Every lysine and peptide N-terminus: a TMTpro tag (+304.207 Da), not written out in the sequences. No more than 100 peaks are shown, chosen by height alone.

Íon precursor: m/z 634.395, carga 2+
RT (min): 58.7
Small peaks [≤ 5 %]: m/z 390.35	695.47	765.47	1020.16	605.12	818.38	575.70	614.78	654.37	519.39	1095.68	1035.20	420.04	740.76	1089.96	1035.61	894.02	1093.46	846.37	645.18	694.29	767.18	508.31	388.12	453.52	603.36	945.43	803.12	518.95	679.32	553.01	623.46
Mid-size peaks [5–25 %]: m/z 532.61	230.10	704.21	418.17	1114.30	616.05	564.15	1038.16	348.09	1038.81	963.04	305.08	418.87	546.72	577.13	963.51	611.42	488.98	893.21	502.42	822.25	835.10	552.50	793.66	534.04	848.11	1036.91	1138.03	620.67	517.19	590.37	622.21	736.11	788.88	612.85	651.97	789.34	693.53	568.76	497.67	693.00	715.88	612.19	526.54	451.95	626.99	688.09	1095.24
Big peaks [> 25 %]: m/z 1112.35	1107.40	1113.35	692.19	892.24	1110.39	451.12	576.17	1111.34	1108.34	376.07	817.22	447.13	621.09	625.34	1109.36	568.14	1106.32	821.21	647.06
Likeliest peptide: AAEAGLK
Est. probability: 0.99
Modified residues: only the fixed ones
Share of listed intensity explained: 39%
Cleavages seen: 6 of 6
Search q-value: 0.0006
What each peak is: 451.12 -> y1, 564.15 -> y2, 621.09 -> y3, 692.19 -> y4, 821.21 -> y5, 892.24 -> y6, 376.07 -> b1, 447.13 -> b2, 576.17 -> b3, 647.06 -> b4, 704.21 -> b5, 817.22 -> b6, 348.09 -> a1, 418.87 -> a2, 625.34 -> p-H2O++, 451.95 -> y1 M+1, 577.13 -> b3 M+1, 622.21 -> y3 M+1, 693.00 -> y4 M+1, 818.38 -> b6 M+1, 822.25 -> y5 M+1, 893.21 -> y6 M+1

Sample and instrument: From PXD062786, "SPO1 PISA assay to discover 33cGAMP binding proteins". Sampled organism(s): Bacillus phage SPO1. Sample details: material: phage-infected cell lysate; extract: soluble protein after heat treatment (PISA); multiplexed conditions: buffer control, 3′3′-cGAMP 200 µM, 3′3′-cGG 200 µM; heat gradient 48–58 °C. Digestion: trypsin. Instrument = Orbitrap Eclipse; fragmentation = CID. The fragment scans are low resolution (about ±0.5 m/z).